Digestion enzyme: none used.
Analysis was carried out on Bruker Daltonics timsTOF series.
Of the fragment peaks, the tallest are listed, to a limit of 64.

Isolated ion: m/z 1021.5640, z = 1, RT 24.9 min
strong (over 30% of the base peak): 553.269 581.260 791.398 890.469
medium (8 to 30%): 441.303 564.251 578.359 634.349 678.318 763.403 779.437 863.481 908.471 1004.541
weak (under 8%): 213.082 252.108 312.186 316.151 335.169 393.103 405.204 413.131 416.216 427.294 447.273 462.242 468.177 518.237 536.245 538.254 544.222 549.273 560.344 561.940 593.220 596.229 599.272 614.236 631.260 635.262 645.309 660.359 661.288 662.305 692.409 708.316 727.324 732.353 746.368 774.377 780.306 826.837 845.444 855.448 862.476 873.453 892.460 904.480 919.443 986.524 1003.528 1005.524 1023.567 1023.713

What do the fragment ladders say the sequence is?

The uncharged mass of the precursor at m/z 1021.5640 (1+) is 1020.557 Da.

Here is the y series, read from the C-terminus and starting from water plus a proton (19.018):
y(n) 441.303: +422.285 = residues left unassigned
y(n) 578.359: +137.056 = H
y(n) 692.409: +114.050 = N
y(n) 779.437: +87.028 = S
y(n) 908.471: +129.034 = E
Last y -> MH+ (whole peptide): 113.09 = L/I

With a proton (1.007) as the starting point, the b ladder from the N-terminus reads:
b(n) 581.260: +580.253 = residues left unassigned
b(n) 678.318: +97.058 = P
b(n) 791.398: +113.080 = L/I
b(n) 890.469: +99.071 = V
From the last b ion to the whole peptide (MH+ - H2O): 113.08 = L/I

Match = IESNHPIVL, mass (calc.) = 1020.560 Da. Note that the steps do not separate L from I.

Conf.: 99%
Peak assignments: [(581.260, "b5"), (890.469, "b8"), (553.269, "a5"), (791.398, "b7"), (1004.541, "p-NH3"), (678.318, "b6"), (441.303, "y4"), (779.437, "y7"), (763.403, "a7"), (578.359, "y5"), (908.471, "y8"), (564.251, "b5-NH3"), (661.288, "b6-NH3"), (468.177, "int(ESNH)"), (873.453, "b8-NH3"), (692.409, "y6"), (862.476, "a8"), (1003.528, "p-H2O"), (774.377, "b7-NH3"), (462.242, "int(NHPI)"), (447.273, "int(HPIV)"), (252.108, "int(NH)")]